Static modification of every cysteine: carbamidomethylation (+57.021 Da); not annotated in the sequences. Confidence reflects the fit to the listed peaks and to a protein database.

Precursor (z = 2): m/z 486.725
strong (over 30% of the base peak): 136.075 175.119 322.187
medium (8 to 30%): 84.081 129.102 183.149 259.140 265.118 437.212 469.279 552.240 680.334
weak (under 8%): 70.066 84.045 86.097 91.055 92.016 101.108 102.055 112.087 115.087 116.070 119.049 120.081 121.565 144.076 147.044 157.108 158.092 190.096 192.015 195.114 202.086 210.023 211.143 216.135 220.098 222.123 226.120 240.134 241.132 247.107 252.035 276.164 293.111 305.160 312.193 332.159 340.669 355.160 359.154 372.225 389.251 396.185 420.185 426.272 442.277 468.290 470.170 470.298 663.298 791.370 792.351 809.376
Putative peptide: YEKDDFR (confidence 0.99)
Mods: none | Monoisotopic mass: 971.4349 Da | Explained intensity: 71% | From protein: Gamma-crystallin B (Crygb, P04344) | Location: 94-100 | Neutral mass: 971.435 Da | Peptide ends: one end was not made by the enzyme | Residues the ladder does not order: none
Identified fragments: immonium E-H2O = 84.045, immonium K-NH3 = 84.081, immonium K = 101.108, immonium E = 102.055, immonium R-NH3 = 112.087, immonium F = 120.081, immonium Y = 136.075, y1-H2O = 157.108, y1-NH3 = 158.092, y1 = 175.119, a2 = 265.118, b2 = 293.111, y2-NH3 = 305.160, y2 = 322.187, y5-NH3++ = 332.159, y5++ = 340.669, internal KDD = 359.154, y6-H2O++ = 396.185, y3-NH3 = 420.185, y3 = 437.212, y4 = 552.240, y5 = 680.334, y6-H2O = 791.370, y6-NH3 = 792.351, y6 = 809.376

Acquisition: organism=Mus musculus. Recorded for this sample: strain: C57BL/6J; material: retina; extract: global proteome (no glycan enrichment). The digesting enzyme was trypsin. How were the spectra acquired? On LTQ Orbitrap Velos, using HCD.